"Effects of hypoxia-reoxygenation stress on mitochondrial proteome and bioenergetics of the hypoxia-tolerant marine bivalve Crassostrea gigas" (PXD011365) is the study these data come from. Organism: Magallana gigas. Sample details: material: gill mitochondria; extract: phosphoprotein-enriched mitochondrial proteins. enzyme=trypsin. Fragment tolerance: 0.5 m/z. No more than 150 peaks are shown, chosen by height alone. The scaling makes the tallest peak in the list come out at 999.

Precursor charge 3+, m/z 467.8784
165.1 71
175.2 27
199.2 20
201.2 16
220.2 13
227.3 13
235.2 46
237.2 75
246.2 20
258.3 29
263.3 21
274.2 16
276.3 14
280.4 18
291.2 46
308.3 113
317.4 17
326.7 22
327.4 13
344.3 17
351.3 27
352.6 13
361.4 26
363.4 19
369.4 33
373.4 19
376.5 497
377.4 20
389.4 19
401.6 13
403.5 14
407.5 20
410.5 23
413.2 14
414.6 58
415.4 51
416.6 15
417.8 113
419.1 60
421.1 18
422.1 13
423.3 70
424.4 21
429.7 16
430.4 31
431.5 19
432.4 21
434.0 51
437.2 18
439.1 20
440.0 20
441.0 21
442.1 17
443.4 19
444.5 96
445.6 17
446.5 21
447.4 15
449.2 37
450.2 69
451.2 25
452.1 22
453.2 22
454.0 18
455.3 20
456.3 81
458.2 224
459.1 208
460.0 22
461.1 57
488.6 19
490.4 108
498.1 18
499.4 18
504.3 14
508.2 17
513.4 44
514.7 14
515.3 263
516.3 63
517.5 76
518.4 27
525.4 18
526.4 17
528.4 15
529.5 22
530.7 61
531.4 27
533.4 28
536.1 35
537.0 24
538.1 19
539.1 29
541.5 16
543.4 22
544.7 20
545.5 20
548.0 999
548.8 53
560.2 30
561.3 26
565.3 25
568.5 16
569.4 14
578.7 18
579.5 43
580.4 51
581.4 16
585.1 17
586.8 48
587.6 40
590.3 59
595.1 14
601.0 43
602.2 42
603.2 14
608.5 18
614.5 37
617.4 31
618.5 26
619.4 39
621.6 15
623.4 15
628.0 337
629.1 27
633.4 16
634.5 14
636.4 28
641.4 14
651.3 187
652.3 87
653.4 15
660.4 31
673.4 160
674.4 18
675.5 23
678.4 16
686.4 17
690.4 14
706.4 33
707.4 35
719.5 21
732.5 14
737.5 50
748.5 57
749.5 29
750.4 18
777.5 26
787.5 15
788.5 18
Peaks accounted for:
* 175.2 = y1
* 308.3 = b2
* 376.5 = y6++
* 423.3 = b3
* 424.4 = b3 M+1
* 444.5 = b7++
* 490.4 = y8++
* 515.3 = y4
* 516.3 = y4 M+1
* 548.0 = y9++
* 628.0 = y10++
* 651.3 = b5
Possible peptides:
#1 FC[Carbamidomethyl]DLDVHPQDR | very high
Modifications: carbamidomethylation on C2; Calculated mass: 1400.6143 Da; Precursor mass error: -0.7 ppm; Explained intensity: 39%; Order not shown by the fragments: L4-D5, V6-H7, P8-D10